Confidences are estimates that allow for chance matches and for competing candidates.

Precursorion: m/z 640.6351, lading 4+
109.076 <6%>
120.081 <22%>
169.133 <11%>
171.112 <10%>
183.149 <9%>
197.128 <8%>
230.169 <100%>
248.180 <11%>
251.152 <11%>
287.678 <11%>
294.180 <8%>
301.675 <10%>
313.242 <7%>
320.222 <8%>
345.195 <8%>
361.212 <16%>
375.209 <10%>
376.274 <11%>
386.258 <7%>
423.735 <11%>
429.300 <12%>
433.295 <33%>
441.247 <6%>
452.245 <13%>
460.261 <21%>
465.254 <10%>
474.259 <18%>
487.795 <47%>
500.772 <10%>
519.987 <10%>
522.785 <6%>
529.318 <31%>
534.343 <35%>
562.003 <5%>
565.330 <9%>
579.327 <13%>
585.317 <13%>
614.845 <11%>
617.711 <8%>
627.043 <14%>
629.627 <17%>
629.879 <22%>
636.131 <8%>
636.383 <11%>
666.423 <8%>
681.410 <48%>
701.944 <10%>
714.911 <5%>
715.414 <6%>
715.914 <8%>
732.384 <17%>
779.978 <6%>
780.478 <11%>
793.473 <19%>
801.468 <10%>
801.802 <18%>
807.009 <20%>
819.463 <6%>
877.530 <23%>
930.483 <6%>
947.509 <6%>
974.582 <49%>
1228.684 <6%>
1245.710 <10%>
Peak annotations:
120.081 imm F
169.133 internal-PV-CO
197.128 internal-PV
230.169 cleaved tag
251.152 b2++
294.180 internal-PPV
301.675 b3++
345.195 b1+
375.209 b4++
376.274 y1+
423.735 b5++
429.300 internal-AK(+229.16)
433.295 y2+
441.247 internal-PPVF
465.254 b6-H2O++
474.259 b6++
487.795 y7++
522.785 b7++
529.318 b10+++
534.343 y3+
579.327 b8++
585.317 b3-NH3+
614.845 b9++
627.043 b13+++
636.131 precursor-H2O++++
636.383 precursor-NH3++++
666.423 y8++
681.410 y4+
701.944 y9++
732.384 b4-NH3+
780.478 y5+
793.473 b10++
807.009 y11++
877.530 y6+
930.483 b6-NH3+
947.509 b6+
974.582 y7+
1228.684 b9+
Candidates, best first:
1) (+229.16)-DRTFPTPIAK(+229.16)PPVFTGK(+229.16), probability 0.99
PTMs: a TMT 6/10/11-plex tag on the N-terminus, a TMT 6/10/11-plex tag on K10 and a TMT 6/10/11-plex tag on K17
Monoisotopic mass: 2558.5193 Da
Mass error: -3.1 ppm
Intensity explained: 72%
Backbone bonds with an ion: 16 of 16
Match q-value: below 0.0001
Organism: Mus musculus

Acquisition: Organism: Mus musculus. Recorded for this sample: material: CD4+ T cell blasts; extract: streptavidin affinity purification; mixed: p110δ-AviTag vs control pull-down, unstimulated vs TCR-stimulated. The sample was digested using trypsin. Instrument: Q Exactive Plus, HCD.